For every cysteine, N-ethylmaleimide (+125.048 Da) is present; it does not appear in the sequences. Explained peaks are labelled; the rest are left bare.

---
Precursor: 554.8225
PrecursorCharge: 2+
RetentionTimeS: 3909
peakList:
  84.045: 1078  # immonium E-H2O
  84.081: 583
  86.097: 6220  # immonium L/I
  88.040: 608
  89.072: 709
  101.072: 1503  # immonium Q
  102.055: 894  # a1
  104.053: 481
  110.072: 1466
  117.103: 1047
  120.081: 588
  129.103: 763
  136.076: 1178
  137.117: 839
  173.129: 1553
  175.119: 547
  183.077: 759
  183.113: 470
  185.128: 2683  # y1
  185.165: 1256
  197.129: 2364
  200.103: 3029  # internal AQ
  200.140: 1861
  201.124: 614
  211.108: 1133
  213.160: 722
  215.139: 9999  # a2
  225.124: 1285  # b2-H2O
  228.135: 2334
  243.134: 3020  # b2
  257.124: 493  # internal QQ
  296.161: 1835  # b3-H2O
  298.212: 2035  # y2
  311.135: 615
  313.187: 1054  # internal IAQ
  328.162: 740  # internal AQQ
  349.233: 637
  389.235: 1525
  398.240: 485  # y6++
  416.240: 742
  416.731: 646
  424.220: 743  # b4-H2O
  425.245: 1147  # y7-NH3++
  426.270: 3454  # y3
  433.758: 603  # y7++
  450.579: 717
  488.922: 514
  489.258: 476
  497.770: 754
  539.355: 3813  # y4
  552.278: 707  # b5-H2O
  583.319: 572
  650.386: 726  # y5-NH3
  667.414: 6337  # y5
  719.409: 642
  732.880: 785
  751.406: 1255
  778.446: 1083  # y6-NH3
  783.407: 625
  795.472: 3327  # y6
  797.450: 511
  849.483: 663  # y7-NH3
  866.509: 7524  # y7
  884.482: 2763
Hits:
- EIAQQLQLR(+10.01) (0.99)
Mods: a heavy SILAC label on R9 | Protein: procollagen-proline 4-dioxygenase (PH4alphaEFB, Q9VA69) | Protein positions: 260-268 | Residues the ladder does not order: E1-I2

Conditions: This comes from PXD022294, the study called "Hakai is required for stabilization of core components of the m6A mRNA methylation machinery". Taxonomy: Drosophila melanogaster. Sample conditions: strain: S2R+; material: cells; silac mix: Hakai knockdown (heavy) vs lacZ control knockdown (light), forward. Protease for the digest: trypsin. Mass spectrometer Q Exactive Plus, fragmentation HCD.